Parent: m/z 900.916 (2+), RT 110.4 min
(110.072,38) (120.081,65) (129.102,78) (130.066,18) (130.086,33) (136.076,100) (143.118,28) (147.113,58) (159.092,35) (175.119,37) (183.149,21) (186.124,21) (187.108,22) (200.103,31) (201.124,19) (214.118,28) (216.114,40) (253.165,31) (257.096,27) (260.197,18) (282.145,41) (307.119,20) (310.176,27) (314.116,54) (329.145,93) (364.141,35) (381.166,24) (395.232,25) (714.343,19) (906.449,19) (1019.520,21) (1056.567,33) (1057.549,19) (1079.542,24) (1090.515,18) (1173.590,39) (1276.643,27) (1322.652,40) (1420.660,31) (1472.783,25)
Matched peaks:
Imm-H	110.072
Imm-F	120.081
y1-H2O	129.102
y1-NH3	130.086
Imm-Y	136.076
y1	147.113
Imm-W	159.092
a1	216.114
y2	310.176
b2	381.166
y5	714.343
y11	1420.660
Proposed sequence: [Carbamidomethyl]-WHSYIDDIFQEYK
Certainty: unlikely, 25%
Other possibilities: WH[Carbamidomethyl]SYIDDIFQEYK (unlikely, 15%)
The peaks do not settle the modification site.
Measured neutral mass: 1799.817 Da

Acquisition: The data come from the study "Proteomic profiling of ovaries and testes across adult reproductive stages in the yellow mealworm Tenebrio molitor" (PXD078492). The sample was taken from Tenebrio molitor. Experimental condition: material: ovary; time: 1 days post-eclosion. Proteolysis: trypsin. How were the spectra acquired? On Q Exactive HF, using HCD.